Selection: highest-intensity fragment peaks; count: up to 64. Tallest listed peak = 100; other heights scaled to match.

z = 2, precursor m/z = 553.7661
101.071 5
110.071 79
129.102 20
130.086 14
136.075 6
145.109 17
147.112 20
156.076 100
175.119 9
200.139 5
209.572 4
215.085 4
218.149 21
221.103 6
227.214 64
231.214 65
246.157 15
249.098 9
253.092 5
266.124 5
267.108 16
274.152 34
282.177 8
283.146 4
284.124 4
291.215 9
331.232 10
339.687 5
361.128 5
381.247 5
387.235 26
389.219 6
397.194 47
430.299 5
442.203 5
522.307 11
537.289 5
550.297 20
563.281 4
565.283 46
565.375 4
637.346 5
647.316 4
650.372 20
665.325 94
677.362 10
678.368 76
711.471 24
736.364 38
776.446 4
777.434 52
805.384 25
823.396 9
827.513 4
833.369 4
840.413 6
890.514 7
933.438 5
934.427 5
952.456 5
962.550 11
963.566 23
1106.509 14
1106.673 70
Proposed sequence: [+144.1021]-ELYDASQH
Conf.: 99%
Formula: C45[13C]3H71N12[15N]O17
Explained intensity: 41%
Bonds covered: 7 of 7
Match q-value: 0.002
Order not fixed by the main ion series: none
Ions assigned: immonium Q (101.071), immonium H (110.071), immonium Y (136.075), tag ion (145.109), y1 (156.076), a1 (246.157), y2-H2O (266.124), y2-NH3 (267.108), b1 (274.152), b2 (387.235), y4 (442.203), a3 (522.307), b3 (550.297), b4-H2O (647.316), b4 (665.325), b5 (736.364), b6-H2O (805.384), b6 (823.396), y7 (833.369), b7-H2O (933.438), b7-NH3 (934.427)

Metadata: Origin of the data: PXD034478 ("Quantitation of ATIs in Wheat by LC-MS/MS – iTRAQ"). The study's record names Triticum aestivum and Triticum turgidum subsp. durum. Experimental condition: material: wholemeal flour (grain); extract: total extractable protein (50% 1-propanol, Tris-HCl, DTT), tryptic peptides; itraq mix: control cultivar (114, 116) and ATI-silenced line (115, 117). Proteolysis was carried out with trypsin. Data were collected on Q Exactive HF.